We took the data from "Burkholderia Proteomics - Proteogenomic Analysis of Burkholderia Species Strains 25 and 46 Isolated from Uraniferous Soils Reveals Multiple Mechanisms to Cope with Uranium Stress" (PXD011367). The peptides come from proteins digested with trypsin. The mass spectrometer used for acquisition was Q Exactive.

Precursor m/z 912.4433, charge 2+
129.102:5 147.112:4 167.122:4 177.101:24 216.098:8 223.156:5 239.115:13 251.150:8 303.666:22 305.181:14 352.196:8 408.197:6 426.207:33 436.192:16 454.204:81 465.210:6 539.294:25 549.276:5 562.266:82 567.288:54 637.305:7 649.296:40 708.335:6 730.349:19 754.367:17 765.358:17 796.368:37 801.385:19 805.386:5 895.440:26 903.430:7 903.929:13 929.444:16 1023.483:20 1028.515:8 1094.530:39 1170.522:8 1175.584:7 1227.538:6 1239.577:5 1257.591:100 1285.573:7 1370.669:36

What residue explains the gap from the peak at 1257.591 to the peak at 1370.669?
The interval measures 113.078 and matches leucine or isoleucine (L/I), residue mass 113.084.

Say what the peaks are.
ion	m/z
y_1 +K	147.112
y_3 +GT	305.181
y_4 +C(+57.02)	465.210
y_5 +P	562.266
y_6 +S	649.296
y_7 +F	796.368
y_8 +V	895.440
y_9 +Q	1023.483
y_10 +A	1094.530
y_11 +Y	1257.591
y_12 +I	1370.669
y_13++ +H	754.367
b_2 +TN	216.098
b_4 +TH	454.204
b_5 +I	567.288
b_6 +Y	730.349
b_7 +A	801.385
b_8 +Q	929.444
b_9 +V	1028.515
b_10 +F	1175.584
y_1-H2O	129.102
y_11-H2O	1239.577
b_4-H2O	436.192
b_5-H2O	549.276
a_4	426.207
a_5	539.294
precursor-H2O++	903.430
precursor-NH3++	903.929
internal HI-CO	223.156
internal TH	239.115
internal HI	251.150
internal THI	352.196

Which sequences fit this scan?
1) TNTHIYAQVFSPC(+57.02)GTK, 99%

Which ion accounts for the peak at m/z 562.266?
The peak at m/z 562.266 is the ion y_5, which here means the last 5 residues (PCGTK), charge 1+.

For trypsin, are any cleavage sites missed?
There are none.

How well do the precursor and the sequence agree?
The calculated m/z equals 912.4409; accordingly, the error equals +2.6 ppm.

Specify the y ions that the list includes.
y1, y3, y4, y5, y6, y7, y8, y9, y10, y11, y12 and y13.